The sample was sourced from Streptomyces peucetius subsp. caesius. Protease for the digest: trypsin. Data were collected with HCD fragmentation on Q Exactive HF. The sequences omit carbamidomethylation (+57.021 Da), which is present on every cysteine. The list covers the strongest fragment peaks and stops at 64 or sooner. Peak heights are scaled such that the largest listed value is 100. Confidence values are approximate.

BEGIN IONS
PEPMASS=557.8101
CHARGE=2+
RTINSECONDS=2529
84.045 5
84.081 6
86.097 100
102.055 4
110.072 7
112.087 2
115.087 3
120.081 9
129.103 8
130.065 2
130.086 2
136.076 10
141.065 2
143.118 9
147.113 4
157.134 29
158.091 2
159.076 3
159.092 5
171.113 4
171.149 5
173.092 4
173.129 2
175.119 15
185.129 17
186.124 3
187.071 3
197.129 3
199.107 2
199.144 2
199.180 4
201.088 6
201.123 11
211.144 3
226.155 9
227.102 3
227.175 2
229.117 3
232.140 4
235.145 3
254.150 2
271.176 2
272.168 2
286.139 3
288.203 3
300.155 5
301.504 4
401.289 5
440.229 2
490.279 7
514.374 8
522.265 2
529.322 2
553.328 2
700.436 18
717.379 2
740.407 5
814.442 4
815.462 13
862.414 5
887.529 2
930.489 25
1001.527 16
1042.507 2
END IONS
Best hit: IADDGEILLR
ID confidence: secure, 99%
Modifications: none | Precursor error: +2.4 ppm | Share of listed intensity explained: 61%
Marked peaks:
- 84.045: Imm-E-18
- 86.097: Imm-L/I
- 102.055: Imm-E
- 112.087: Imm-R-17
- 157.134: a2
- 158.091: y1-17
- 159.076: AD-28 internal
- 175.119: y1
- 185.129: b2
- 187.071: AD internal
- 199.180: IL-28 internal
- 227.175: IL internal
- 271.176: y2-17
- 288.203: y2
- 300.155: b3
- 401.289: y3
- 514.374: y4
- 700.436: y6
- 815.462: y7
- 930.489: y8
- 1001.527: y9